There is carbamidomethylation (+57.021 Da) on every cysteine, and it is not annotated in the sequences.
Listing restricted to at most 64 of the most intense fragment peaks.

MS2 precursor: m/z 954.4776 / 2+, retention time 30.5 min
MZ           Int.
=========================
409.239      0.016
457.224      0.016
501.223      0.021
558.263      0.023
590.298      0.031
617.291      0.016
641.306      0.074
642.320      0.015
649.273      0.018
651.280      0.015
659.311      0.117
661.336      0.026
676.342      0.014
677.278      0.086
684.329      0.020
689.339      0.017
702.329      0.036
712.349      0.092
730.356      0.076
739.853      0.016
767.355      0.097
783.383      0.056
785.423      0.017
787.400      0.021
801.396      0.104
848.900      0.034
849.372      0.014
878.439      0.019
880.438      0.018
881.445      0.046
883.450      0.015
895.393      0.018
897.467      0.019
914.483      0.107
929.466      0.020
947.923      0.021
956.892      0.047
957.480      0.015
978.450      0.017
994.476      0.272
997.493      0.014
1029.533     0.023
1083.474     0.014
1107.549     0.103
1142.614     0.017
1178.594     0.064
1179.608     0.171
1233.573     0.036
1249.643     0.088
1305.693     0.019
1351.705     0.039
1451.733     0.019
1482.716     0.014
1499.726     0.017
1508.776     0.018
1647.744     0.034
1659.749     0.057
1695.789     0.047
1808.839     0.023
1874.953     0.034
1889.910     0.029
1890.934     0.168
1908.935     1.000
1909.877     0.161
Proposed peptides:
#1 VIEDTTAAINLDNEYVK, high, 99%
PTMs: none
Formula: C83H134N20O31
Monoisotopic mass: 1906.9524 Da
Share of listed intensity explained: 36%
Bonds covered: 10 of 16
Taxon: Periconia digitata
Stretches of unproven order: V1-I2, E3-D4, D12-E14, Y15-K17
Annotated peaks: 409.239 = y3, 457.224 = b4, 558.263 = b5, 641.306 = b6-H2O, 659.311 = b6, 712.349 = b7-H2O, 730.356 = b7, 767.355 = y6, 783.383 = b8-H2O, 801.396 = b8, 880.438 = y7, 914.483 = b9, 994.476 = y8, 1107.549 = y9, 1178.594 = y10, 1249.643 = y11, 1451.733 = y13, 1482.716 = b14-NH3, 1499.726 = b14, 1695.789 = y15

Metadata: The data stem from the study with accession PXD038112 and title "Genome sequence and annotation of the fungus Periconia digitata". The sample material stems from Periconia digitata. Sample details: strain: Y3 (CNCM I-4278); material: mycelium. Proteins were cut into peptides with trypsin. Tandem mass spectra were obtained on timsTOF Pro.